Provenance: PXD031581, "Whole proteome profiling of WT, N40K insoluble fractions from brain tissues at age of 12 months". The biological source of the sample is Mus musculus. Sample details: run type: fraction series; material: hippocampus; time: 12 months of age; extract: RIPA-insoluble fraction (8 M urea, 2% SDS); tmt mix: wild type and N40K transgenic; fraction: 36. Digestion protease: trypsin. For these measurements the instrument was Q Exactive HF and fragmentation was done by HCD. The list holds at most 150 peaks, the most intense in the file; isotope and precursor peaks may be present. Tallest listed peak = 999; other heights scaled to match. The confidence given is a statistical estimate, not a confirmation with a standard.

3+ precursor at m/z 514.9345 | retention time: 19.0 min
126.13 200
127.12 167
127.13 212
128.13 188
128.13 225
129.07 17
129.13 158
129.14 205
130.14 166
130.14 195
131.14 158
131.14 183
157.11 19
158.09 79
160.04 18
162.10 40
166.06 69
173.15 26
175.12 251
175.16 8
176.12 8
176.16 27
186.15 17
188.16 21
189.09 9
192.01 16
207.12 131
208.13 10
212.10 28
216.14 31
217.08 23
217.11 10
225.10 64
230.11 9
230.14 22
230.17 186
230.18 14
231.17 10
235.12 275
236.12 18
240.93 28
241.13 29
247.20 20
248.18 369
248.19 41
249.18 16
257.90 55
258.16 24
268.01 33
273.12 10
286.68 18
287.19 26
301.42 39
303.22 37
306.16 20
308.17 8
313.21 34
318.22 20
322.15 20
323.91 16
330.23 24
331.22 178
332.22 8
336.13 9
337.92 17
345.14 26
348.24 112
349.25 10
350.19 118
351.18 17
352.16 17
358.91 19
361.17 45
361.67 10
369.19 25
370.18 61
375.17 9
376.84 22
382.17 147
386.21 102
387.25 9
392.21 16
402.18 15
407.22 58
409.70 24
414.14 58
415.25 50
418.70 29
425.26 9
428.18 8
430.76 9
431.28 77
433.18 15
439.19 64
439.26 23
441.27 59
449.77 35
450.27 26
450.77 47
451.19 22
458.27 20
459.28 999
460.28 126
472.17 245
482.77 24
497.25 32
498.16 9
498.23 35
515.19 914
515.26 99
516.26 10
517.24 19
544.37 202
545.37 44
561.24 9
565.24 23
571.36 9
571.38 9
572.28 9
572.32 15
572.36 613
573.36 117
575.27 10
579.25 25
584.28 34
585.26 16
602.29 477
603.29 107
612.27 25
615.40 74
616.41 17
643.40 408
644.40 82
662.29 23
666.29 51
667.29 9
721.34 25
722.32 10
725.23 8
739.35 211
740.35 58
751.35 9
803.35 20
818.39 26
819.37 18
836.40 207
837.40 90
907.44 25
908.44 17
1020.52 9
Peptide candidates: {"[TMT6plex]-TQLAPHSEQM[Oxidation]R": "99%"}
Mods: a TMT 6/10/11-plex tag on the N-terminus and oxidation on M10
Elemental formula: C61[13C]4H108N19[15N]O21S
Share of listed intensity explained: 68%
Organism: Mus musculus
Residues whose order the peaks leave open: E8-Q9
Assigned peaks:
175.12: y(1)
322.15: y(2)
579.25: y(4)
666.29: y(5)
803.35: y(6)
402.18: y(6)^2
331.22: b(1)
459.28: b(2)
572.36: b(3)
643.40: b(4)
439.26: b(6)^2
482.77: b(7)^2
157.11: y(1)-H2O
158.09: y(1)-NH3
258.16: y(2)-CH4SO
386.21: y(3)-CH4SO
433.18: y(3)-NH3
515.26: y(4)-CH4SO
561.24: y(4)-H2O
602.29: y(5)-CH4SO
739.35: y(6)-CH4SO
370.18: y(6)-CH4SO^2
836.40: y(7)-CH4SO
907.44: y(8)-CH4SO
1020.52: y(9)-CH4SO
441.27: b(2)-H2O
303.22: a(1)
431.28: a(2)
544.37: a(3)
615.40: a(4)
189.09: internal-SE-CO
207.12: internal-PH-CO
217.08: internal-SE
225.10: internal-HS
235.12: internal-PH
306.16: internal-APH
345.14: internal-SEQ
451.19: internal-PHSE
230.17: intact tag
126.13: tag reporter
127.12: tag reporter
127.13: tag reporter
128.13: tag reporter
128.13: tag reporter
129.13: tag reporter
129.14: tag reporter
130.14: tag reporter
130.14: tag reporter
131.14: tag reporter
131.14: tag reporter
176.12: y(1) M+1
208.13: internal-PH-CO M+1
231.17: intact tag M+1
236.12: internal-PH M+1
332.22: b(1) M+1
460.28: b(2) M+1
516.26: y(4)-CH4SO M+1
545.37: a(3) M+1
573.36: b(3) M+1
603.29: y(5)-CH4SO M+1
616.41: a(4) M+1
644.40: b(4) M+1
667.29: y(5) M+1
740.35: y(6)-CH4SO M+1
837.40: y(7)-CH4SO M+1
908.44: y(8)-CH4SO M+1